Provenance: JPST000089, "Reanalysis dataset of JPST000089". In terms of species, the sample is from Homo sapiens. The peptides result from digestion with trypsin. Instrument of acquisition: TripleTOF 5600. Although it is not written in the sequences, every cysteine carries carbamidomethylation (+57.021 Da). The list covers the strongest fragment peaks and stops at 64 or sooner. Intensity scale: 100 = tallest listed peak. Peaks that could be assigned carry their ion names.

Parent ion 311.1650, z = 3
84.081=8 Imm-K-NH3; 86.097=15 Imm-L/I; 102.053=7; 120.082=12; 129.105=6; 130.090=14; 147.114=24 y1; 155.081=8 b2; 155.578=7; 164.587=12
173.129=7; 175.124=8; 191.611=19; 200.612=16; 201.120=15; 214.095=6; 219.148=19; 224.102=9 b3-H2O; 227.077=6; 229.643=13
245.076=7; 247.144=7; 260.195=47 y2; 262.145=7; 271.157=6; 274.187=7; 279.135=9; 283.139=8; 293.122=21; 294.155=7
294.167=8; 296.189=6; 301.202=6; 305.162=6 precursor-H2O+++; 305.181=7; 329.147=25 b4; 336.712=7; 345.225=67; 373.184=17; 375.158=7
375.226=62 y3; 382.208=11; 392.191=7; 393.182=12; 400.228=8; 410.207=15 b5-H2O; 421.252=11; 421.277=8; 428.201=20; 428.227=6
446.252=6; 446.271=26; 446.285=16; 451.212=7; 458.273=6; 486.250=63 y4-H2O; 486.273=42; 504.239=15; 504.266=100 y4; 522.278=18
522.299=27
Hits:
1. GPSSVEDIK (0.98)
Modifications: none; Mass error: +7.9 ppm; Explained intensity: 38%; Bond coverage: 6 of 8; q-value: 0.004; Protein: Nucleophosmin (NPM1, P06748); Protein positions: 240-248; Observed mass: 930.473 Da; Residues the ladder does not order: G1-P2